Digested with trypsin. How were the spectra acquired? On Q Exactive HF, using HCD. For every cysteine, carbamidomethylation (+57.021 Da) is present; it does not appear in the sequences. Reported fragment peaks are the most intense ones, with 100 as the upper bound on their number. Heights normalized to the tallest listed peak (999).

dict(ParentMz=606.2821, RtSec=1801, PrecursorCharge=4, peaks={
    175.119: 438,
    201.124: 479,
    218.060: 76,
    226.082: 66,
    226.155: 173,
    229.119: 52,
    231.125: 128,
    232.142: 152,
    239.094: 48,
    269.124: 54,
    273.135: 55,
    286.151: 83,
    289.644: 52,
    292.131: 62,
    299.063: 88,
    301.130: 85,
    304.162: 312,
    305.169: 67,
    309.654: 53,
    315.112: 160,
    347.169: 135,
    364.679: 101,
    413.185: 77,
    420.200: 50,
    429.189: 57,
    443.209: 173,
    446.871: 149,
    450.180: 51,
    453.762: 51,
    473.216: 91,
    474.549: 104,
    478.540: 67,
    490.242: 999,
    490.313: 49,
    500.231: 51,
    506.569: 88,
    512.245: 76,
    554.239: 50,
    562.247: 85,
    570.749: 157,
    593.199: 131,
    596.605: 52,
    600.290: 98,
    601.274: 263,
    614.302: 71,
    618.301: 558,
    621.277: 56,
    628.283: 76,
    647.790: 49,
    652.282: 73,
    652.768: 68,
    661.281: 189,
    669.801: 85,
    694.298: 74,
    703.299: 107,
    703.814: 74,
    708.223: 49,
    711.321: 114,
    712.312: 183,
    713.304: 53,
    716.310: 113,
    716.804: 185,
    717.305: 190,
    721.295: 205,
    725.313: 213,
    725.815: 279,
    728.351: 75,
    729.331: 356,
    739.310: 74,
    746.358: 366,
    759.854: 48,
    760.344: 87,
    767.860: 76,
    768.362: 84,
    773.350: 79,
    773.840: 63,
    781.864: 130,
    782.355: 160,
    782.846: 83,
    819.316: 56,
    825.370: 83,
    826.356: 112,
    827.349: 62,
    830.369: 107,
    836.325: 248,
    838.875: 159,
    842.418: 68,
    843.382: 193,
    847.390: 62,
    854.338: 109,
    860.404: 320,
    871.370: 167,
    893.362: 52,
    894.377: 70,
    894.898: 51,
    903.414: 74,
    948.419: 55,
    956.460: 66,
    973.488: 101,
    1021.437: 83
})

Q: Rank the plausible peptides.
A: KPGCYDN[+0.9840]GKHYQINQQWER
Probability: 0.98

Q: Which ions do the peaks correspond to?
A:
m/z 490.24: y3+
m/z 618.30: y4+
m/z 175.12: y1+
m/z 746.36: y5+
m/z 729.33: y5-NH3+
m/z 860.40: y6+
m/z 304.16: y2+
m/z 725.82: b12++ isotope
m/z 601.27: y4-NH3+
m/z 836.33: b7+
m/z 725.31: b12++
m/z 721.30: b6+
m/z 843.38: y6-NH3+
m/z 717.31: b12-NH3++ isotope
m/z 661.28: b11++
m/z 716.80: b12-NH3++
m/z 226.16: b2+
m/z 443.21: b4+
m/z 315.11: PGC internal
m/z 838.88: b14++
m/z 570.75: b10-H2O++
m/z 781.86: b13++
m/z 716.31: b12-H2O++
m/z 830.37: b14-NH3++
m/z 973.49: y7+
m/z 364.68: y5-H2O++
m/z 600.29: y4-H2O+
m/z 473.22: y3-NH3+
m/z 301.13: HY internal
m/z 1021.44: b9+
m/z 286.15: y2-H2O+
m/z 773.35: b13-NH3++
m/z 218.06: GC internal
m/z 728.35: y5-H2O+
m/z 652.28: b11-H2O++
m/z 652.77: b11-NH3++
m/z 956.46: y7-NH3+
m/z 292.13: YQ internal
m/z 429.19: HYQ internal
m/z 273.14: HY-CO internal
m/z 309.65: y4++

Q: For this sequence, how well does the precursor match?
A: m/z (calc) = 606.2803; error = +3.0 ppm.